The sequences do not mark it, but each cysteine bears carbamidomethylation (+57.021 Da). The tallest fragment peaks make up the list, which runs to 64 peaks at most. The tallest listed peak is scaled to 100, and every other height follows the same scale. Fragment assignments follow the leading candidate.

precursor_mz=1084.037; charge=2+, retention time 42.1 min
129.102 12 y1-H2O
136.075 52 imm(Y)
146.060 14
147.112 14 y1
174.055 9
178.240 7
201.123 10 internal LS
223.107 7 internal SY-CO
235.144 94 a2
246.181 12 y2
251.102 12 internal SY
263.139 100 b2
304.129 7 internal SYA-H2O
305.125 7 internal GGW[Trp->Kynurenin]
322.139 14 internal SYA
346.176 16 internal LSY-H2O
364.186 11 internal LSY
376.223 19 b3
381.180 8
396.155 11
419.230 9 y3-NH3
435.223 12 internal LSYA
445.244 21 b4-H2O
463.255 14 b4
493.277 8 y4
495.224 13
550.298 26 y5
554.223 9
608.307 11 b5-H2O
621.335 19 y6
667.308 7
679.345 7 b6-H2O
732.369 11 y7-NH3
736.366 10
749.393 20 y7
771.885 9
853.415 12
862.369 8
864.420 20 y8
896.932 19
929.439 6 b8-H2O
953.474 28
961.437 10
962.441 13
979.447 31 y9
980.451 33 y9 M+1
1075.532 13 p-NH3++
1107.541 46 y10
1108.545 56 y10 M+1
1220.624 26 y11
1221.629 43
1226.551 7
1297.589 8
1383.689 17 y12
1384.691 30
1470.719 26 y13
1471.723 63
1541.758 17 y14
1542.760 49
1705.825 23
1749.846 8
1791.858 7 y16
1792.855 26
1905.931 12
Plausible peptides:
1) YVLSYASYIKDDQAGGW[Trp->Kynurenin]VK (prob. 90%)
Modified residues: oxidation to kynurenine on W17
Explained intensity: 65%
Cleavages seen: 16 of 18
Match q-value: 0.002
Source protein: Lipocalin-like domain-containing protein (CUB97_06975, A0A2M8M9W2)
Position in protein: 85-103
Protein's organism: Prevotella intermedia
Residues whose order the peaks leave open: Y1-V2, G16-W17

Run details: Species of origin: Prevotella intermedia ATCC 25611 = DSM 20706. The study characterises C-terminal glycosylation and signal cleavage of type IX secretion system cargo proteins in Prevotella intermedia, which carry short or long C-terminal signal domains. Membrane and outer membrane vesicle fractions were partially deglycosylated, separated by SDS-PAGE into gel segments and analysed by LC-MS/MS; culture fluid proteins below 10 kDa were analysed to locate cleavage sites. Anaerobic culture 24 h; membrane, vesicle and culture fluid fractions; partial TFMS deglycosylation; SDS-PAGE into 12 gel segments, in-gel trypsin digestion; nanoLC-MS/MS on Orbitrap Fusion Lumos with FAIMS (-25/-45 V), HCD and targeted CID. Conditions of this sample: strain: ATCC 25611; medium: brain-heart infusion and tryptic soy broth with hemin, vitamin K and cysteine; time: 24 h growth. Cleaved with trypsin. The mass spectrometer used was Orbitrap Fusion Lumos, with HCD as the fragmentation method.